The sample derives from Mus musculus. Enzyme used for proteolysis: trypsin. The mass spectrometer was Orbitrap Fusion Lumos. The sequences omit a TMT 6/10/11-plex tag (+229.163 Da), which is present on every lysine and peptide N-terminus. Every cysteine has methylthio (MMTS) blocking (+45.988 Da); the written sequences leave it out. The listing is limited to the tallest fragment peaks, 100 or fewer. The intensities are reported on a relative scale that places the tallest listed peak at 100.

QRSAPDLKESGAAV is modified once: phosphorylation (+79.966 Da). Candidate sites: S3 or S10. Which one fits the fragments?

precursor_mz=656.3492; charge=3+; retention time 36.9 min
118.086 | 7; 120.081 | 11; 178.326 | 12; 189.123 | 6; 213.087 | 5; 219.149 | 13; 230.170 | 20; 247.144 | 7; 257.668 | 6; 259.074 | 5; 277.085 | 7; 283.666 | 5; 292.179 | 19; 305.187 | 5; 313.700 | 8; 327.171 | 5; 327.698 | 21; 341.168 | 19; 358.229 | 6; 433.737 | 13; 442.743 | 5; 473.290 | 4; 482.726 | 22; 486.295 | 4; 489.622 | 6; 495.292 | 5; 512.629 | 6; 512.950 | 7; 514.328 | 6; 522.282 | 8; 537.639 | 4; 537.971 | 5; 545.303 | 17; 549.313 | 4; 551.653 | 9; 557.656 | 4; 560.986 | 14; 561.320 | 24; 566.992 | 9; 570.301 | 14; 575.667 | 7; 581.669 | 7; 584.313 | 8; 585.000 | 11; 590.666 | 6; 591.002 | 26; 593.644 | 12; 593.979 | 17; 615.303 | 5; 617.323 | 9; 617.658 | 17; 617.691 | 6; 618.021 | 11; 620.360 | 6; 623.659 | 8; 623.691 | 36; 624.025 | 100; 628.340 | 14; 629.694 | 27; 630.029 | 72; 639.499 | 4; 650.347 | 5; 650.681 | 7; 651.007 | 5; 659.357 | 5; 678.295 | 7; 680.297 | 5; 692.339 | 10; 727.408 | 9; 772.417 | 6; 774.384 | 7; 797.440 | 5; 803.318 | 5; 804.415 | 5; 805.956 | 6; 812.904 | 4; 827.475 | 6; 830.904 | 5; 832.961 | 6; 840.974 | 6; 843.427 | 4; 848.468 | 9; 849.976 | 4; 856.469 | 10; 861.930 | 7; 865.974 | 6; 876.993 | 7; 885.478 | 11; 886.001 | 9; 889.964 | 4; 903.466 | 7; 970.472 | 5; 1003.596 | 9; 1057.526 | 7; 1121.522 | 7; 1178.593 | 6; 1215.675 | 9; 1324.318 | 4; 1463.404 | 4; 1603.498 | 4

b3++ at 341.168, b6++ at 482.726 and y10 at 1215.675 can be matched with the modification on S3, but not with it on S10. S3 is the site: QRS[Phospho]APDLKESGAAV.

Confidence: 99%
Assignments:
118.09	y1
189.12	y2
1003.60	y8
1215.68	y10
358.23	b1
514.33	b2
257.67	b2++
341.17	b3++
482.73	b6++
889.96	b12++
292.18	b3-H3PO4++
327.70	b4-H3PO4++
433.74	b6-H3PO4++
840.97	b12-H3PO4++
623.69	prec-H3PO4+++
650.35	prec-H2O+++
230.17	tag ion
650.68	prec-H2O+++ iso1